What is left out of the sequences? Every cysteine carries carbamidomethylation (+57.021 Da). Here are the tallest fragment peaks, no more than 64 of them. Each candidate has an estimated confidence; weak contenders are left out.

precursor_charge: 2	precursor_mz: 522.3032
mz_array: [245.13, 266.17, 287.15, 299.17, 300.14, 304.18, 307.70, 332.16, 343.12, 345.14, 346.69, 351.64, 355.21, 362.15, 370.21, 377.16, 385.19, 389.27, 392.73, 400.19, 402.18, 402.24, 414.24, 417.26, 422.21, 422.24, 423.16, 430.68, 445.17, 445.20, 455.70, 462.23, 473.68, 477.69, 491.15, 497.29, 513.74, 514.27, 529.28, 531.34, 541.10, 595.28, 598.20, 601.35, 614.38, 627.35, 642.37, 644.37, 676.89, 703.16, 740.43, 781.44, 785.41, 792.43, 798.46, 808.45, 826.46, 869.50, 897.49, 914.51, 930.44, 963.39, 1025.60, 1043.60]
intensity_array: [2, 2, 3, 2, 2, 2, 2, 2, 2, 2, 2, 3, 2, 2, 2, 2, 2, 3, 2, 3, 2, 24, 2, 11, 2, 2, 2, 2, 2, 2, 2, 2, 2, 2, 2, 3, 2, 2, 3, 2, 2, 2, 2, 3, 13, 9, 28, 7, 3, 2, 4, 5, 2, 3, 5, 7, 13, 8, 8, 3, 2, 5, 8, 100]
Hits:
  FRIPQPSAK | secure, 98%
Precursor error: -0.5 ppm; Bonds covered: 6 of 8; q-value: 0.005; Precursor neutral mass: 1042.592 Da; Order not shown by the fragments: F1-R2, P4-Q5
Identified fragments:
- b2-NH3, 287.15
- b2, 304.18
- b6^2, 370.21
- a3, 389.27
- y4, 402.24
- b3, 417.26
- b4-NH3, 497.29
- a5, 614.38
- y6, 627.35
- b5, 642.37
- y7, 740.43
- a7, 798.46
- b7-H2O, 808.45
- b7, 826.46
- a8, 869.50
- b8, 897.49
- parent, 1043.60

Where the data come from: The peptides result from digestion with trypsin. The peptides were measured on timsTOF Pro.